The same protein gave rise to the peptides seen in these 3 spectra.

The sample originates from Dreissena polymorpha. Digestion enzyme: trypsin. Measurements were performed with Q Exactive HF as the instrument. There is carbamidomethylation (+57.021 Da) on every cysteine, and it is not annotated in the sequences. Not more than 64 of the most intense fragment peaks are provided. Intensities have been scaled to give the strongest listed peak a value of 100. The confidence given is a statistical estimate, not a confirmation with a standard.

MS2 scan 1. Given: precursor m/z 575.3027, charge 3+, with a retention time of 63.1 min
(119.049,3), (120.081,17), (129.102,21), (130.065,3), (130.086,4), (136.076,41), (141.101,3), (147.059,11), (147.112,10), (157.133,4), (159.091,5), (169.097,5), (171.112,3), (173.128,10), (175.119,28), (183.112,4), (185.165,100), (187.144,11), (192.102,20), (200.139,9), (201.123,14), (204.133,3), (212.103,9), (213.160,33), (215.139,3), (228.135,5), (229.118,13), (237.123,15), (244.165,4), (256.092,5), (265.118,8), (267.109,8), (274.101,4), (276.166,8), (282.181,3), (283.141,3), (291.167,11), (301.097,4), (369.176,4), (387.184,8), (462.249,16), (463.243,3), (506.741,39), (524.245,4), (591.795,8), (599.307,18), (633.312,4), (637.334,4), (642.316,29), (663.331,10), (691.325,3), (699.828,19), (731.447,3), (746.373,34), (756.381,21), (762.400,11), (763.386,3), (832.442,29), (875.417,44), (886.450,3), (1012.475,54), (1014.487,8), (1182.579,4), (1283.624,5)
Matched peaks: y1 175.119, y2 276.166, y3 462.249, y4 599.307, y5 746.373, y6 875.417, y7 1012.475, y7^2 506.741, y9 1182.579, y9^2 591.795, y10 1283.624, y10^2 642.316, y11^2 699.828, y12^2 756.381, b2 213.160, y10-H2O^2 633.312, y11-NH3^2 691.325, a2 185.165, internal GI 171.112, internal ID-CO 201.123, internal ID 229.118, internal DTG-H2O 256.092, internal HE 267.109, internal DTG 274.101, internal IDTG 387.184, imm(F) 120.081, imm(W) 159.091
Best candidate: LVIDTGIHEFHWTR
Confidence in the match: firm

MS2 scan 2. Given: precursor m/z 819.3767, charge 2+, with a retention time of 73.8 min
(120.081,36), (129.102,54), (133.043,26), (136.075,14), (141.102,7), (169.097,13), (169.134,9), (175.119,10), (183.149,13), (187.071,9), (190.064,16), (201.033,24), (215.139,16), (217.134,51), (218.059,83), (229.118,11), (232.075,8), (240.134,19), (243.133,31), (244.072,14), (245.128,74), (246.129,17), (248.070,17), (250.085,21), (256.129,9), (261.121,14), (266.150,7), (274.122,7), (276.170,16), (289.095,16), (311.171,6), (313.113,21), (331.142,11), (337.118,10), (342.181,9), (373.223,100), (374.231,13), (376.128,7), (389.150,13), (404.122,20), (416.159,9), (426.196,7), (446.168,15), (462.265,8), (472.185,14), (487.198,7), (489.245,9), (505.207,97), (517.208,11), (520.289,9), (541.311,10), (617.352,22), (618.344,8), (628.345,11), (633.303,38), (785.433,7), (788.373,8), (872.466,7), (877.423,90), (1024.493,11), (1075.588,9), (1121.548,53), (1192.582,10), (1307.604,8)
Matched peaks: y2 250.085, y3 337.118, y5 505.207, y6 633.303, y8 877.423, y9 1024.493, y10 1121.548, y11 1192.582, y12 1307.604, b2 218.059, b3 331.142, b4 446.168, b5 517.208, y2-H2O 232.075, y5-H2O 487.198, a2 190.064, internal PAS 256.129, internal PFP 342.181, internal PFK 373.223, internal CLD 389.150, internal PASC 416.159, internal FPFK 520.289, internal PFKPA 541.311, internal PFKPAS 628.345, imm(F) 120.081, imm(C(cam)) 133.043
Best candidate: GCLDAPFPFKPASCA
Confidence in the match: firm

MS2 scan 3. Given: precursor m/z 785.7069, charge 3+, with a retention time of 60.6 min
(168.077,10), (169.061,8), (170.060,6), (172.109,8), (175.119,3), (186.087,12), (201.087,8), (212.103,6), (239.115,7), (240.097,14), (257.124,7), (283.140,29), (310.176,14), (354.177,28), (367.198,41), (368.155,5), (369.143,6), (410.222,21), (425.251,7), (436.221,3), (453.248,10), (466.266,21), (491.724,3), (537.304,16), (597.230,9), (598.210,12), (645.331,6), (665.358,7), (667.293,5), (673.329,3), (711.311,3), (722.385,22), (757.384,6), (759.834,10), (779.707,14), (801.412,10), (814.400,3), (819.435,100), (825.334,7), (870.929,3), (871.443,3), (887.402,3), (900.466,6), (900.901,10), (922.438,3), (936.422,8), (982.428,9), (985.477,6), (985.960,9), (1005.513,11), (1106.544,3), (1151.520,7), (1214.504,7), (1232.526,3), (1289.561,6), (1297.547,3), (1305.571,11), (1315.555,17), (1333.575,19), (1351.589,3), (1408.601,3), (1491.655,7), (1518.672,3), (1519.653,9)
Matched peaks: y2 310.176, y3 367.198, y4 466.266, y5 537.304, y6 665.358, y7 722.385, y8 819.435, y8^2 410.222, y9 1005.513, y14^2 814.400, y15^2 870.929, y17^2 985.477, b2 186.087, b3 257.124, b2-H2O 168.077, b2-NH3 169.061, b3-H2O 239.115, b3-NH3 240.097, b4-H2O 368.155, b4-NH3 369.143, b6-H2O 597.230, b6-NH3 598.210, b8-H2O 825.334, b9-NH3 982.428, b11-NH3 1232.526, b12-NH3 1333.575, b12-NH3^2 667.293, b13-H2O 1518.672, b13-NH3 1519.653, b13-H2O^2 759.834, b16-H2O^2 900.901, b17-H2O^2 936.422, b18-H2O^2 985.960, precursor-H2O^3 779.707, internal AE 201.087, internal PGQ 283.140, internal PGQA 354.177, internal PGQAV 453.248
Best candidate: QGAENDIDRYSTWPGQAVGYK
Confidence in the match: firm

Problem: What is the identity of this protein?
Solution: Uncharacterized protein (DPMN_012306, A0A9D4N6S4).

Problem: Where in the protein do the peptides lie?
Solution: LVIDTGIHEFHWTR (81-94), QGAENDIDRYSTWPGQAVGYK (108-128), GCLDAPFPFKPASCA (277-291).

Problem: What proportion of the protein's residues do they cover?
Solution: They cover 17% of the protein, 50 of its 291 residues.